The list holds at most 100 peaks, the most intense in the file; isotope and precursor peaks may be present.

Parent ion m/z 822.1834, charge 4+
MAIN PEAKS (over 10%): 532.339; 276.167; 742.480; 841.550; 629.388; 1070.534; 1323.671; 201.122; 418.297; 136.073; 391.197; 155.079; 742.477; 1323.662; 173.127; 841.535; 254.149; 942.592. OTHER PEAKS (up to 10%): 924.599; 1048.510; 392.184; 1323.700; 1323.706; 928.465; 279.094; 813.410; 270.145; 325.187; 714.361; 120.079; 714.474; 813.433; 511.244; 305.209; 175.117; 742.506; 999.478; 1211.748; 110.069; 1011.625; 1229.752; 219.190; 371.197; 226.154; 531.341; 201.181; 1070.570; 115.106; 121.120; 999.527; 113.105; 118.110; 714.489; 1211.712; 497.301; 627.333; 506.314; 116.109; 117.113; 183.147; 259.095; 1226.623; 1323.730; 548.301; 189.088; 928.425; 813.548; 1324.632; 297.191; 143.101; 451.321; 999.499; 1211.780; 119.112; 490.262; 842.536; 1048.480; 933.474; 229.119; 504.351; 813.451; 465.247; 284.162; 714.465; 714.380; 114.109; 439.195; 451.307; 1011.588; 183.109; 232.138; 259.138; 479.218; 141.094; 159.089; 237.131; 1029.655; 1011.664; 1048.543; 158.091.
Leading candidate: (itraq8)-LNPLVTSLSLYDIAGTPGVAADVSHVN(deam)TR - 0.99
Molecular formula: C138[13C]7H237N38[15N]O47
Calculated monoisotopic mass: 3284.7559 Da
Precursor mass error: -15.6 ppm
Explained intensity: 63%
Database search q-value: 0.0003
Source protein: Malate dehydrogenase (Ahy_B03g066347, A0A445A3S6)
Residues: 55-83
Neutral mass: 3284.704 Da
Order not fixed by the main ion series: S7-S9, L10-T16, G18-V19
Annotation: 110.069 [immonium H] | 113.105 [reporter] | 114.109 [reporter] | 115.106 [reporter] | 116.109 [reporter] | 117.113 [reporter] | 118.110 [reporter] | 119.112 [reporter] | 121.120 [reporter] | 136.073 [immonium Y] | 158.091 [y1-NH3] | 173.127 [int. VT-CO] | 175.117 [y1] | 189.088 [int. TS] | 201.122 [int. VT] | 229.119 [int. DI] | 254.149 [int. PGV] | 259.138 [y2-NH3] | 276.167 [y2] | 325.187 [int. NPL] | 391.197 [y3] | 392.184 [int. LYD] | 418.297 [b1] | 439.195 [int. DVSH] | 479.218 [int. SLYD] | 490.262 [y4] | 504.351 [a2] | 532.339 [b2] | 627.333 [y5] | 629.388 [b3] | 714.361 [y6] | 742.477 [b4] | 813.410 [y7] | 813.548 [a5] | 841.550 [b5] | 924.599 [b6-H2O] | 928.465 [y8] | 942.592 [b6] | 999.478 [y9] | 1011.625 [b7-H2O] | 1070.534 [y10] | 1211.748 [b9-H2O] | 1226.623 [y12] | 1229.752 [b9] | 1323.662 [y13]

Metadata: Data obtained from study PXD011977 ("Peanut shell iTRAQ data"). The sample is from Arachis hypogaea. Enzyme: trypsin. Instrument: TripleTOF 5600.